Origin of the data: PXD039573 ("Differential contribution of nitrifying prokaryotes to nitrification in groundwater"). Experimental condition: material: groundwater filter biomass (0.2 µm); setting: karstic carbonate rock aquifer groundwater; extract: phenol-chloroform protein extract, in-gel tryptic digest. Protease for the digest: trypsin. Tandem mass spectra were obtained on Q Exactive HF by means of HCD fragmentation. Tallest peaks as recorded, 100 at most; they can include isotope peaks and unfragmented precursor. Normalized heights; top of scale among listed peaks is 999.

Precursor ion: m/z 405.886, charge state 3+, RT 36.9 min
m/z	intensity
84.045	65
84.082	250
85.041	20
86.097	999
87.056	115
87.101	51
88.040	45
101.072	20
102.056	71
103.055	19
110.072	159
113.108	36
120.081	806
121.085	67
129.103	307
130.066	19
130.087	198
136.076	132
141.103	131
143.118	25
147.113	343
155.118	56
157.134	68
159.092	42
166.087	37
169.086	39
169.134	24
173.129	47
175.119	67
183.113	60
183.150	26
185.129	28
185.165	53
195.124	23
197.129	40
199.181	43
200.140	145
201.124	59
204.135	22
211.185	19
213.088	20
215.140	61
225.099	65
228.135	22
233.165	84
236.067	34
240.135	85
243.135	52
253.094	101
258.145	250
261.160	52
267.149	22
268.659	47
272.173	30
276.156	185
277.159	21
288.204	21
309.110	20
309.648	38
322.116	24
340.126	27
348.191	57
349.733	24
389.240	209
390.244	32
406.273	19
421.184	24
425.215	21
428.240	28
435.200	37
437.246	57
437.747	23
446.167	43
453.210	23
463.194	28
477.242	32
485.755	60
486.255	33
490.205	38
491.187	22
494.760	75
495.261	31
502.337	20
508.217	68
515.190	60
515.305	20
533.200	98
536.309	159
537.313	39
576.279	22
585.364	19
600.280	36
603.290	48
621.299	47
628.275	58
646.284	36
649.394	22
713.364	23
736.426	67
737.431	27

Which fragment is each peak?
  147.113 y1
  276.156 y2
  389.240 y3
  195.124 y3++
  536.309 y4
  268.659 y4++
  649.394 y5
  736.426 y6
  437.246 y7++
  494.760 y8++
  228.135 b2
  129.103 y1-H2O
  130.087 y1-NH3
  258.145 y2-H2O
  428.240 y7-H2O++
  485.755 y8-H2O++
  463.194 b4-NH3
  87.056 a1
  200.140 a2
  173.129 int. SI-CO
  183.113 int. SI-H2O
  201.124 int. SI
  215.140 int. IE-CO
  225.099 int. HS
  233.165 int. IF-CO
  243.135 int. IE
  253.094 int. DH
  261.160 int. IF
  322.116 int. DHS-H2O
  340.126 int. DHS
  348.191 int. SIF
  453.210 int. LDHS
  84.045 imm(E-H2O)
  84.082 imm(K-NH3)
  86.097 imm(L/I)
  88.040 imm(D)
  102.056 imm(E)
  110.072 imm(H)
  120.081 imm(F)
  87.101 imm(L/I) 13C
  121.085 imm(F) 13C
  277.159 y2 13C
  390.244 y3 13C
  437.747 y7++ 13C
  486.255 y8-H2O++ 13C
  495.261 y8++ 13C
  537.313 y4 13C
  737.431 y6 13C

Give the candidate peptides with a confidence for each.
NLDHSIFIEK
Probability: 99%
Other contenders: none found

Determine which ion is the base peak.
The peak at m/z 86.097 belongs to imm(L/I), i.e. the immonium ion of leucine or isoleucine.

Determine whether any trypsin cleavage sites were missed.
There are none.

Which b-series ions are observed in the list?
b2.